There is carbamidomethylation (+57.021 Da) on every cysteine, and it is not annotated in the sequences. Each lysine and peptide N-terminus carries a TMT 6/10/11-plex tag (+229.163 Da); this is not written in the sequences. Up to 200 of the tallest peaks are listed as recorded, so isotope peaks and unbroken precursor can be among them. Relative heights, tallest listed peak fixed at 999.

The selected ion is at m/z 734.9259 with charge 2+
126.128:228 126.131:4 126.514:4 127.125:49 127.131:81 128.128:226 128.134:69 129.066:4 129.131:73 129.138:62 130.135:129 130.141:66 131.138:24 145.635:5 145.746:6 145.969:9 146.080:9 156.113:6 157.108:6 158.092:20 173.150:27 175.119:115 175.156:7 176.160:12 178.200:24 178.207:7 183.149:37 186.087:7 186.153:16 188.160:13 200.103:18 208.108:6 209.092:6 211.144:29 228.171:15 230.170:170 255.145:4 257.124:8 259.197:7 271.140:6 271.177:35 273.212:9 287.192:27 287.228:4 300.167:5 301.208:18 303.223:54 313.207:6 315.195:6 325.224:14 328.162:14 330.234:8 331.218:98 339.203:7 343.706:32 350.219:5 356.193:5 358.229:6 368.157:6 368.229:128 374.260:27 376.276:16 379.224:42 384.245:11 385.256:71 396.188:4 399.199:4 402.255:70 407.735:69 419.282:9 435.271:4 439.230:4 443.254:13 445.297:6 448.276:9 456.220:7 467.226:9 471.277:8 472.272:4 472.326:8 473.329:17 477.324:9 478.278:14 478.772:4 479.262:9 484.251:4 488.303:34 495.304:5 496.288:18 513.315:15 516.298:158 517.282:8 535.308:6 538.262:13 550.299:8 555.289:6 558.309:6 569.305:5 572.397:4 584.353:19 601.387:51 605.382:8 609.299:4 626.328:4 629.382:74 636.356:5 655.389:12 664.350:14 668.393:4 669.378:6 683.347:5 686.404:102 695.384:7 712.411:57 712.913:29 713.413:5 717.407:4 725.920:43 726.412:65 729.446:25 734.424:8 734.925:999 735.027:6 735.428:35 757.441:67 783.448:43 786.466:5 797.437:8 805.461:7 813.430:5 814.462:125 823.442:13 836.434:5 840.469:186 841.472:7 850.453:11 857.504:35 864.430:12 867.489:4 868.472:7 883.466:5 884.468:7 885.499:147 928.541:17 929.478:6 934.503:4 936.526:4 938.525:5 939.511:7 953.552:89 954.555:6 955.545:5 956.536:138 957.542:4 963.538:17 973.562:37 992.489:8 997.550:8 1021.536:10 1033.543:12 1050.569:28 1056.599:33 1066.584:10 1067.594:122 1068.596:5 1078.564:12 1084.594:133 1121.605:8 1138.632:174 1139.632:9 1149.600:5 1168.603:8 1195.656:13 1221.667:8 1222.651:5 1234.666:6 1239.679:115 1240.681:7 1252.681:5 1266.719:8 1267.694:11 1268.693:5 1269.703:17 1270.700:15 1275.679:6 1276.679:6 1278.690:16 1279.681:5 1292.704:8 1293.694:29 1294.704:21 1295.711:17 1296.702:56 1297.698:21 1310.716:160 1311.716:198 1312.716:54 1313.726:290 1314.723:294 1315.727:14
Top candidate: TANLGAGAAQPLR
Estimated probability: 99%
Modifications: only the fixed ones | Elemental formula: C60[13C]4H110N19[15N]O19 | Theoretical neutral mass: 1467.8361 Da | Intensity explained: 69% | Protein: Apolipoprotein E (Apoe, P08226) | Taxon: Mus musculus
Peak labels:
m/z 175.119: y1
m/z 385.256: y3
m/z 513.315: y4
m/z 584.353: y5
m/z 655.389: y6
m/z 712.411: y7
m/z 783.448: y8
m/z 840.469: y9
m/z 953.552: y10
m/z 1067.594: y11
m/z 1138.632: y12
m/z 331.218: b1
m/z 402.255: b2
m/z 516.298: b3
m/z 629.382: b4
m/z 686.404: b5
m/z 757.441: b6
m/z 814.462: b7
m/z 885.499: b8
m/z 956.536: b9
m/z 1084.594: b10
m/z 157.108: y1-H2O
m/z 158.092: y1-NH3
m/z 271.177: y2-NH3
m/z 368.229: y3-NH3
m/z 495.304: y4-H2O
m/z 496.288: y4-NH3
m/z 695.384: y7-NH3
m/z 823.442: y9-NH3
m/z 936.526: y10-NH3
m/z 1050.569: y11-NH3
m/z 1121.605: y12-NH3
m/z 384.245: b2-H2O
m/z 668.393: b5-H2O
m/z 669.378: b5-NH3
m/z 797.437: b7-NH3
m/z 867.489: b8-H2O
m/z 868.472: b8-NH3
m/z 938.525: b9-H2O
m/z 939.511: b9-NH3
m/z 1066.584: b10-H2O
m/z 303.223: a1
m/z 374.260: a2
m/z 488.303: a3
m/z 601.387: a4
m/z 729.446: a6
m/z 786.466: a7
m/z 857.504: a8
m/z 928.541: a9
m/z 1056.599: a10
m/z 725.920: precursor-H2O(2+)
m/z 726.412: precursor-NH3(2+)
m/z 734.925: precursor(2+)
m/z 129.066: int. GA
m/z 183.149: int. PL-CO
m/z 186.087: int. AN
m/z 200.103: int. AQ
m/z 211.144: int. PL
m/z 257.124: int. GAGA
m/z 271.140: int. AAQ
m/z 328.162: int. GAAQ
m/z 339.203: int. QPL
m/z 356.193: int. ANLG
m/z 230.170: whole tag
m/z 126.128: tag reporter
m/z 126.131: tag reporter
m/z 127.125: tag reporter
m/z 127.131: tag reporter
m/z 128.128: tag reporter
m/z 128.134: tag reporter
m/z 129.131: tag reporter
m/z 129.138: tag reporter
m/z 130.135: tag reporter
m/z 130.141: tag reporter
m/z 131.138: tag reporter
m/z 713.413: y7 13C
m/z 735.428: precursor(2+) 13C
m/z 841.472: y9 13C
m/z 954.555: y10 13C
m/z 957.542: b9 13C
m/z 1068.596: y11 13C
m/z 1139.632: y12 13C
Likely co-fragmented peptide: AFSEAEQTK [z=2] - y1 376.276, b2 448.276, y2 477.324, b3 535.308, y3 605.382, b4 664.350, y4 734.424, y5 805.461, b6 864.430, y6 934.503, b7 992.489, y7 1021.536, y8 1168.603

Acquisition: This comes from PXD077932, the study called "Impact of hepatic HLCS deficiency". Source organism: Mus musculus. Sample conditions: run type: fraction series; material: liver; genotype: Hlcs floxed; time: 24 h fasted; tmt mix: eGFP-injected control and iCre-injected Hlcs liver knockout; fraction: 14. Proteins were proteolysed with trypsin. Spectra were acquired by HCD fragmentation; the instrument was Orbitrap Fusion Lumos.